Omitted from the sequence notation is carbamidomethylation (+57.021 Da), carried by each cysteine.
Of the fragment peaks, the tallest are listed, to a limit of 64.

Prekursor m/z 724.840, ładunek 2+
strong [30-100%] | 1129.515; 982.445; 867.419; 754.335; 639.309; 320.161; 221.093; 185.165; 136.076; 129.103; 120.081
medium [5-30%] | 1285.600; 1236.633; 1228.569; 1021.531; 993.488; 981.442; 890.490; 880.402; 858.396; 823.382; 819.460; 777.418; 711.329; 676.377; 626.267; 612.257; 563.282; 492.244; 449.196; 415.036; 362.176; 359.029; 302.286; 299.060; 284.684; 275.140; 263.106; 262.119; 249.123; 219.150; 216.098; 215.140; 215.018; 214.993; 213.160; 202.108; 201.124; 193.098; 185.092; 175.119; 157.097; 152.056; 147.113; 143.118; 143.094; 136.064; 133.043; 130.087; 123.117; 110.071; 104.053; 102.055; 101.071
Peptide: YGVFDLDFTTRD
Confidence in the match: near certain
Calculated monoisotopic mass: 1447.6620 Da; Matched intensity: 51%; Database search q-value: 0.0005; From protein: ADF-H domain-containing protein (Esi_0349_0021, D7FYP5); Position in protein: 66-77; Species: Ectocarpus siliculosus; Precursor neutral mass: 1447.665 Da; Specificity: one end was not made by the enzyme
Annotated peaks: 492.244 (y4), 639.309 (y5), 754.335 (y6), 867.419 (y7), 982.445 (y8), 1129.515 (y9), 1228.569 (y10), 1285.600 (y11), 221.093 (b2), 320.161 (b3), 193.098 (a2), 129.103 (GV-CO internal), 157.097 (GV internal), 249.123 (FT internal), 120.081 (imm. F), 136.076 (imm. Y)

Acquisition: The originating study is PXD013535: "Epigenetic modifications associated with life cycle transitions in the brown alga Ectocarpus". The sample is from Ectocarpus siliculosus. The sample: strain: Ec32; material: histones from isolated nuclei; extract: acid-extracted histones, SDS-PAGE gel band, protease digest. Protein cleavage by trypsin. The spectra come from Q Exactive HF-X, and fragmentation was by HCD.